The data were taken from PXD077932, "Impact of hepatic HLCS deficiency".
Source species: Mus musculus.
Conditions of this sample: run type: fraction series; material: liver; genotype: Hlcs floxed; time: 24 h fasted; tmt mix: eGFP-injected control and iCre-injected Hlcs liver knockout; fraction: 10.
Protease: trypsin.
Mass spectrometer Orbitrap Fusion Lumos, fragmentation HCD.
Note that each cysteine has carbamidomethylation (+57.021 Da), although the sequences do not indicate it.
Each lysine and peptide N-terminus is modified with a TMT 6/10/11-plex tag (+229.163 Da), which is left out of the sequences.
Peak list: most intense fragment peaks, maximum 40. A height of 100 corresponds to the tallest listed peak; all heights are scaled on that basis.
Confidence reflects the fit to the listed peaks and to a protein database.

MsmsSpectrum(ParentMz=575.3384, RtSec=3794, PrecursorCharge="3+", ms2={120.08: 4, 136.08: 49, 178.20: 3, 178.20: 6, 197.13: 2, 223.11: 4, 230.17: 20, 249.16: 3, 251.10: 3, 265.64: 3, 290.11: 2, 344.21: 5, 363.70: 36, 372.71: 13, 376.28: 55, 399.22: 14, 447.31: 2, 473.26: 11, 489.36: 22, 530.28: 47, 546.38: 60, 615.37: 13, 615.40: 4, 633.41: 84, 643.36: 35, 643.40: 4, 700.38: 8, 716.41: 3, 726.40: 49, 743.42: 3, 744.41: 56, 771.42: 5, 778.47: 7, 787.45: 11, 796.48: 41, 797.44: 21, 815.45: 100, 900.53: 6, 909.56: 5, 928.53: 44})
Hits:
1) NEGITALYSGLK (99%)
Modified residues: only the fixed ones; Molecular formula: C72[13C]8H132N16[15N]2O23; Calculated monoisotopic mass: 1722.9922 Da; Mass error: +0.7 ppm; Bond coverage: 11 of 11; Measured neutral mass: 1722.993 Da; Residues the ladder does not order: none
Fragment matches: 136.08 -> Imm-Y | 223.11 -> internal YS-CO | 230.17 -> whole tag | 251.10 -> internal YS | 344.21 -> b1 | 376.28 -> y1 | 473.26 -> b2 | 489.36 -> y2 | 530.28 -> b3 | 546.38 -> y3 | 615.37 -> a4 | 615.40 -> y4-H2O | 633.41 -> y4 | 643.36 -> b4 | 716.41 -> a5 | 726.40 -> b5-H2O | 744.41 -> b5 | 778.47 -> y5-H2O | 787.45 -> a6 | 796.48 -> y5 | 797.44 -> b6-H2O | 815.45 -> b6 | 900.53 -> a7 | 909.56 -> y6 | 928.53 -> b7